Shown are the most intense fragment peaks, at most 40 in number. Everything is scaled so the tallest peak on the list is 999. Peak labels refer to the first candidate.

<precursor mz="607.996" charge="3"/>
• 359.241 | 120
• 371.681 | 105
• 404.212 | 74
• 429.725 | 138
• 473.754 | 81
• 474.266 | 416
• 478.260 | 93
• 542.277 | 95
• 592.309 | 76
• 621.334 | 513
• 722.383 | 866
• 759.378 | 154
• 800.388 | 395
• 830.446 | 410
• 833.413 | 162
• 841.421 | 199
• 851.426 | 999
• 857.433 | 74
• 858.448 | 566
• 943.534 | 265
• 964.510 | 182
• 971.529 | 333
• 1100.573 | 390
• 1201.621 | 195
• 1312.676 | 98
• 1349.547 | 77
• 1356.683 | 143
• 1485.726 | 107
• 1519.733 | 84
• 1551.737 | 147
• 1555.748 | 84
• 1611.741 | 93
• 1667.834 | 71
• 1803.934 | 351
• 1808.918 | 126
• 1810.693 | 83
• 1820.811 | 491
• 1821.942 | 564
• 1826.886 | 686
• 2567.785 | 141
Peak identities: 359.241 (y3+) | 474.266 (y4+) | 621.334 (y5+) | 722.383 (y6+) | 851.426 (y7+) | 964.510 (y8+) | 759.378 (b6+) | 858.448 (b7+) | 429.725 (b7++) | 971.529 (b8+) | 1100.573 (b9+) | 1201.621 (b10+) | 833.413 (y7-H2O+) | 473.754 (y8-H2O++) | 371.681 (b6-NH3++) | 841.421 (b7-NH3+) | 542.277 (b9-NH3++) | 592.309 (b10-H2O++) | 943.534 (a8+) | 1821.942 (prec+)
Possible identities: {"KKWDSNVIETFDIAR": 0.99}
Modifications: none | Molecular formula: C82H128N22O25 | Calculated monoisotopic mass: 1820.9421 Da | Explained intensity: 63% | Bonds covered: 7 of 14 | Source protein: START domain-containing protein 10 (STARD10, Q9Y365) | Residues: 93-107 | Organism: Homo sapiens | Measured neutral mass: 1820.966 Da

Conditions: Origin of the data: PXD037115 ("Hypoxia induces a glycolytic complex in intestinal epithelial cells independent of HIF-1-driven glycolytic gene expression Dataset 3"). The origin of the sample is Homo sapiens. The sample: strain: Caco-2; material: cells. Digested with trypsin. The measurements were made on Q Exactive. Note that fragments of known charge are reported as if singly charged.